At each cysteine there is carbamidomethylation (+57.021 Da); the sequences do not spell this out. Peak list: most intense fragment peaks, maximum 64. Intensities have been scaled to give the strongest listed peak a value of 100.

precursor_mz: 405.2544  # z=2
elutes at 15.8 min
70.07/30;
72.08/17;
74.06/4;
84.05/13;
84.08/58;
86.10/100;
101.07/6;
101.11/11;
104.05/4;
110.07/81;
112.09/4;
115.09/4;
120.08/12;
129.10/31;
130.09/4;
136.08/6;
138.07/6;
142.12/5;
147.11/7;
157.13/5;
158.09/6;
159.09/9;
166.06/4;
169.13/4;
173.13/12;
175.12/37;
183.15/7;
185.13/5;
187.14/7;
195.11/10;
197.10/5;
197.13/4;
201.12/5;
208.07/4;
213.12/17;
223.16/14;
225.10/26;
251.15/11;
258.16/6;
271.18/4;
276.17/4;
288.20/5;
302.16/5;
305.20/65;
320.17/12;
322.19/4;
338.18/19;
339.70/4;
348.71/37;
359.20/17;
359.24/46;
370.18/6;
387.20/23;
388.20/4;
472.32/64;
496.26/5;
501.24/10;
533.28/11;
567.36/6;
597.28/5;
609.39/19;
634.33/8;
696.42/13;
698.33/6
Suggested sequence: LSHIALR, 0.99
Monoisotopic mass: 808.4919 Da | Error: +2.9 ppm | Precursor neutral mass: 808.494 Da
Identified fragments: 86.10 Imm-L/I, 110.07 Imm-H, 112.09 Imm-R-NH3, 157.13 internal IA-CO, 158.09 y1-NH3, 173.13 a2, 175.12 y1, 185.13 internal IA, 197.10 internal SH-CO, 201.12 b2, 223.16 internal HI-CO, 225.10 internal SH, 251.15 internal HI, 271.18 y2-NH3, 288.20 y2, 305.20 y5++, 320.17 b3-H2O, 322.19 internal HIA, 338.18 b3, 339.70 y6-H2O++, 348.71 y6++, 359.24 y3, 472.32 y4, 609.39 y5, 696.42 y6

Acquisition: Proteins were subjected to digestion with trypsin. Precursor fragmentation: HCD.